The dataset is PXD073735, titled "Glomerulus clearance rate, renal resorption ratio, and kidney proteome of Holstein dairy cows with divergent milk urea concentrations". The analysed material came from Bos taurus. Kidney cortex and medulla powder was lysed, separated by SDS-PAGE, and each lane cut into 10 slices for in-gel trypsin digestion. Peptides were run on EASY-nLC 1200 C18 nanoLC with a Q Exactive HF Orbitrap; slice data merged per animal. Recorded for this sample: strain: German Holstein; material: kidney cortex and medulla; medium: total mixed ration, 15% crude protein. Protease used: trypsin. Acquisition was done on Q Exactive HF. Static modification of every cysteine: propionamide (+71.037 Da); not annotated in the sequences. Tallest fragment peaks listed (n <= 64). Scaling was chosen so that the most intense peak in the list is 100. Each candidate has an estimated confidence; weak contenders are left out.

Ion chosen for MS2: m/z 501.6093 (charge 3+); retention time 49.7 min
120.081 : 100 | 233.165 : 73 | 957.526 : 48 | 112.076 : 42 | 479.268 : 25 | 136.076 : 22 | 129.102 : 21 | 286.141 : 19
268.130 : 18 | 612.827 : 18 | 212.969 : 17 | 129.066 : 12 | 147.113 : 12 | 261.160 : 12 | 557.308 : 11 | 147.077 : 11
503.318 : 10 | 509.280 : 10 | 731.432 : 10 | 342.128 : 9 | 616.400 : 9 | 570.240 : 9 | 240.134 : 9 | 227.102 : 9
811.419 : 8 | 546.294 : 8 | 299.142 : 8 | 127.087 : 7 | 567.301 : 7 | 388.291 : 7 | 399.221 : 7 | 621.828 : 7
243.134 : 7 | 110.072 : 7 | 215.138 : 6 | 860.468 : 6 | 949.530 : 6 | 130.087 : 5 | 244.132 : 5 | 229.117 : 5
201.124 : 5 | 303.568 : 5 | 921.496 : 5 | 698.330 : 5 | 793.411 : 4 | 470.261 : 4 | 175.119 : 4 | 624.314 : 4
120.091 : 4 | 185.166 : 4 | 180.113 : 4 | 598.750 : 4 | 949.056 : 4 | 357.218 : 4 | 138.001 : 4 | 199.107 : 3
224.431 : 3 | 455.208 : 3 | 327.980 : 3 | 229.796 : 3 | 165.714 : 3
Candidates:
  FIEK[+27.9949]PEDLDKLK (prob. 90%)
PTMs: formylation on K4
Formula: C69H111N15O22
Calculated monoisotopic mass: 1501.8028 Da
Precursor mass error: +2.2 ppm
Intensity explained: 67%
Cleavages seen: 9 of 11
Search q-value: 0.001
From protein: Glutathione S-transferase A1 (GSTA1, Q28035)
Taxon: Bos taurus
Neutral mass: 1501.806 Da
Order not fixed by the main ion series: F1-I2, K10-L11
Matched peaks: {"147.113": "y1", "388.291": "y3", "503.318": "y4", "616.400": "y5", "731.432": "y6", "860.468": "y7", "957.526": "y8", "479.268": "y8^2", "557.308": "y9^2", "621.828": "y10^2", "261.160": "b2", "546.294": "b4", "129.102": "y1-H2O", "130.087": "y1-NH3", "357.218": "y6-H2O^2", "470.261": "y8-H2O^2", "612.827": "y10-H2O^2", "233.165": "a2", "199.107": "internal PE-CO", "201.124": "internal DL-CO", "215.138": "internal IE-CO", "227.102": "internal PE", "229.117": "internal DL", "243.134": "internal IE", "268.130": "internal EK[+27.9949]-H2O", "286.141": "internal EK[+27.9949]", "342.128": "internal PED", "399.221": "internal IEK[+27.9949]", "570.240": "internal PEDLD", "120.081": "F immonium"}